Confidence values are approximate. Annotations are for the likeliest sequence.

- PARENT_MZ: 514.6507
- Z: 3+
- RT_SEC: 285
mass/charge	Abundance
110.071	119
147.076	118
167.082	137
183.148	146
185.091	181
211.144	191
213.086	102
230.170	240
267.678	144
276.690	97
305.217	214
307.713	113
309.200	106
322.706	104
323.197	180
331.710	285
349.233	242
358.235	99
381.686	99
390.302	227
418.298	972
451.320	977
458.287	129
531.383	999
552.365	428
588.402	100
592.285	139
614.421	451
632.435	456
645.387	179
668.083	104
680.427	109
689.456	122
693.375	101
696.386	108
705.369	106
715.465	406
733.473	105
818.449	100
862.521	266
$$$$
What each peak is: y2-H2O²⁺ (267.678) | y2²⁺ (276.690) | intact tag (305.217) | y3-H2O²⁺ (331.710) | a1 (390.302) | b1 (418.298) | y1 (451.320) | b2 (531.383) | y2 (552.365) | b3-H2O (614.421) | b3 (632.435) | y3 (680.427) | b4-H2O (715.465) | b4 (733.473) | b5 (862.521)
Top candidate: (+304.21)-ILTTEQTK(+304.21) [99%]
Mods: a TMTpro tag on the N-terminus and a TMTpro tag on K8
Error: -1.2 ppm
Matched intensity: 65%
Bonds covered: 7 of 7
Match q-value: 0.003

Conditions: Organism of origin: Homo sapiens. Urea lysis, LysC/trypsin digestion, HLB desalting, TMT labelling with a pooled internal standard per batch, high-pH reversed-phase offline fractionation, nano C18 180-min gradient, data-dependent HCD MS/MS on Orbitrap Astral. Recorded for this sample: run type: fraction series; material: spinal cord tissue; extract: high-pH reversed-phase peptide fraction; fraction: 05. Peptides were generated by digestion with trypsin. Mass spectrometer Orbitrap Astral, fragmentation HCD.